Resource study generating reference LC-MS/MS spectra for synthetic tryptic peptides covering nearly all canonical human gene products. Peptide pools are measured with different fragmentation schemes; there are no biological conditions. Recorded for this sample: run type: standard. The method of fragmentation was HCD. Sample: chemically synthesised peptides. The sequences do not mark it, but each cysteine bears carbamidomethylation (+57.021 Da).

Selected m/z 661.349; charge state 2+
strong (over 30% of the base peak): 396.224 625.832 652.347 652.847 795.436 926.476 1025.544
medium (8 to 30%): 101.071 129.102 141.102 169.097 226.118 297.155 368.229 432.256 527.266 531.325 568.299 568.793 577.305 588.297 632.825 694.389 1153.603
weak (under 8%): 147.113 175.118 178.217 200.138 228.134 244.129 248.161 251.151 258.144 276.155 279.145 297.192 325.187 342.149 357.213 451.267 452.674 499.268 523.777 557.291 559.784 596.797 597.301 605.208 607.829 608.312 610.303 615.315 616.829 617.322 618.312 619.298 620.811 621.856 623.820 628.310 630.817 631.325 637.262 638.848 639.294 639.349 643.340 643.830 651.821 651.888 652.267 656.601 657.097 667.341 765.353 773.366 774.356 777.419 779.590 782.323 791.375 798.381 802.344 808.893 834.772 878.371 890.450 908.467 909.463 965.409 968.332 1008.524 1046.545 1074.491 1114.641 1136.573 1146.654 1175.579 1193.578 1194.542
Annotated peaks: y10^2+ at 625.832 | y7 at 926.476 | y8 at 1025.544 | y6 at 795.436 | p-18^2+ iso1 at 652.847 | b4 at 396.224 | p-18^2+ at 652.347 | y9^2+ at 577.305 | y9-17^2+ at 568.793 | y9 at 1153.603 | y5 at 694.389 | b3 at 297.155 | b5 at 527.266 | imm. Q at 101.071 | y3 at 432.256 | a4 at 368.229 | y9-18^2+ at 568.299 | a2 at 141.102 | b2 at 169.097 | int. PQ at 226.118 | y4 at 531.325 | b10^2+ at 588.297 | y1-18 at 129.102 | y1 at 147.113 | int. PQV at 325.187 | b6 at 628.310 | b10 at 1175.579 | a5 at 499.268 | b6-18 at 610.303 | b7 at 791.375 | b9 at 1046.545 | y2 at 276.155 | y10-17^2+ at 617.322 | int. QV at 228.134 | y8-17 at 1008.524 | b8 at 890.450 | int. QV-28 at 200.138 | b3-18 at 279.145 | y10-18^2+ at 616.829 | y9-17 at 1136.573 | b9^2+ at 523.777 | y7-18 iso1 at 909.463 | y7-18 at 908.467 | y2-18 at 258.144 | y6-18 at 777.419 | b7-18 at 773.366 | b7-17 at 774.356
Suggested sequence: APQVMTYVREK
Confidence in the match: 0.99
Modifications: none; Elemental formula: C58H96N16O17S; Theoretical neutral mass: 1320.6860 Da; Share of listed intensity explained: 82%